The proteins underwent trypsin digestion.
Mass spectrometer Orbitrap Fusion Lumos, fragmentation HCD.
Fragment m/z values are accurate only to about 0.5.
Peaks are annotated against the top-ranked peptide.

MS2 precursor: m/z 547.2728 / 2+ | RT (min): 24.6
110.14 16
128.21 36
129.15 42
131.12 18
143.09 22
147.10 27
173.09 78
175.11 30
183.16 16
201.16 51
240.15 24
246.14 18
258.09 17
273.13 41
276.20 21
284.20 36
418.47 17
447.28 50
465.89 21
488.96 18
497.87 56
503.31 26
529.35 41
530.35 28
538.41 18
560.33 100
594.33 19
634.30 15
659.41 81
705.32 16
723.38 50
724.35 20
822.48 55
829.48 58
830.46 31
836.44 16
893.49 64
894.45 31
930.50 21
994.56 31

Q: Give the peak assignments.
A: 110.14 is H immonium | 129.15 is y1-H2O | 147.10 is y1 | 173.09 is a2 | 183.16 is b2-H2O | 201.16 is b2 | 240.15 is b3-H2O | 258.09 is b3 | 284.20 is y2 | 447.28 is y3 | 488.96 is y8-H2O++ | 497.87 is y8++ | 538.41 is prec-H2O++ | 594.33 is y4 | 705.32 is y5-H2O | 723.38 is y5 | 724.35 is y5 M+1 | 836.44 is y6 | 893.49 is y7 | 894.45 is y7 M+1 | 994.56 is y8

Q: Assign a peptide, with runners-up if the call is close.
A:
1) VTGIEM(ox)YHK (confidence 99%)

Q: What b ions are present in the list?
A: b2 and b3.